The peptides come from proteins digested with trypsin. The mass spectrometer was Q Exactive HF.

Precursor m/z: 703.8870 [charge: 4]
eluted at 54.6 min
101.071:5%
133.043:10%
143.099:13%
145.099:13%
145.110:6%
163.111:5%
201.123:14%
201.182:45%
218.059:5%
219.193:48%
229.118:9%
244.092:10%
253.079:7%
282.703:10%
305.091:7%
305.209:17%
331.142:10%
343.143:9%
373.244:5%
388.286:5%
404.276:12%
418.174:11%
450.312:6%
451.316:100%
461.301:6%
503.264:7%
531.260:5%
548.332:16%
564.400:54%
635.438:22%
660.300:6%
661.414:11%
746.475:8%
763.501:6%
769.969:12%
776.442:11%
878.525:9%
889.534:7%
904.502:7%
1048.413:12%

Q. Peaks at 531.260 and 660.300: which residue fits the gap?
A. For a gap of 129.040, the match is glutamate (E), with residue mass 129.043.

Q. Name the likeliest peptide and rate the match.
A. LSC[+57.0215]GLEGTDDLIK[+304.2054]DLDQALK[+304.2054] (almost certain)

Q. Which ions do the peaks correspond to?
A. 451.316 -> y1, 564.400 -> y2, 282.703 -> y2++, 635.438 -> y3, 763.501 -> y4, 878.525 -> y5, 769.969 -> y8++, 201.123 -> b2, 418.174 -> b4, 531.260 -> b5, 660.300 -> b6, 1048.413 -> b10, 746.475 -> y4-NH3, 343.143 -> b3-H2O, 503.264 -> a5, 218.059 -> int. C[+57.0215]G, 229.118 -> int. DL, 244.092 -> int. DQ, 305.091 -> int. SC[+57.0215]G, 331.142 -> int. C[+57.0215]GL, 548.332 -> int. K[+304.2054]D, 661.414 -> int. IK[+304.2054]D, 776.442 -> int. K[+304.2054]DLD, 101.071 -> imm(Q), 133.043 -> imm(C(cam)), 305.209 -> whole tag

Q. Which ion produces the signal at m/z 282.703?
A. The signal at m/z 282.703 is annotated y2++: the last 2 residues (LK), charge 2+.